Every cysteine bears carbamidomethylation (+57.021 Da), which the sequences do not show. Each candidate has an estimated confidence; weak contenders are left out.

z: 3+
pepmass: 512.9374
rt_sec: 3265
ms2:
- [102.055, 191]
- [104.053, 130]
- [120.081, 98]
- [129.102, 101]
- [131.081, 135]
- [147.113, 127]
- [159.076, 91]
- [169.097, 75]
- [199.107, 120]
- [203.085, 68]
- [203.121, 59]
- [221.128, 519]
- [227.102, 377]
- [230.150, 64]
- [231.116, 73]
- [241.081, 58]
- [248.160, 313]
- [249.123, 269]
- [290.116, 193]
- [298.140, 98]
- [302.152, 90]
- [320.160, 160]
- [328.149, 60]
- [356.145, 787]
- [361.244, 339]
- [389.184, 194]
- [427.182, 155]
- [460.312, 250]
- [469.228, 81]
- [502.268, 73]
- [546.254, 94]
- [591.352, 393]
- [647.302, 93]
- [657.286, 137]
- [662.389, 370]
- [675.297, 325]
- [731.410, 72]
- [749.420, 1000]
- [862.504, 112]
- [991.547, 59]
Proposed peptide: TFAPEEISAMVLTK, 99%
Molecular formula: C69H113N15O22S; Precursor error: -0.1 ppm; Cleavages seen: 11 of 13; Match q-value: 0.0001; Protein match: Endoplasmic reticulum chaperone BiP (HSPA5, P11021); Taxon: Homo sapiens; Neutral mass: 1535.790 Da; Stretches of unproven order: T1-F2, P4-E5
Assigned peaks: 147.113 is y1; 248.160 is y2; 361.244 is y3; 460.312 is y4; 591.352 is y5; 662.389 is y6; 749.420 is y7; 862.504 is y8; 991.547 is y9; 249.123 is b2; 320.160 is b3; 546.254 is b5; 675.297 is b6; 129.102 is y1-18; 230.150 is y2-18; 731.410 is y7-18; 231.116 is b2-18; 302.152 is b3-18; 657.286 is b6-18; 221.128 is a2; 647.302 is a6; 131.081 is int(SA-28); 159.076 is int(SA); 169.097 is int(AP); 199.107 is int(PE-28); 203.085 is int(AM); 227.102 is int(PE); 290.116 is int(SAM); 298.140 is int(APE); 356.145 is int(PEE); 389.184 is int(SAMV); 427.182 is int(APEE); 469.228 is int(PEEI); 102.055 is imm E; 104.053 is imm M; 120.081 is imm F

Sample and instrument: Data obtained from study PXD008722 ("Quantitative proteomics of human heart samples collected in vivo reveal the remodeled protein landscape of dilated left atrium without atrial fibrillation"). Sample from Homo sapiens. The sample: material: right atrium biopsy; clinical group: mitral valve regurgitation; fraction: 2. Proteins were subjected to digestion with trypsin. Instrument: Q Exactive, HCD.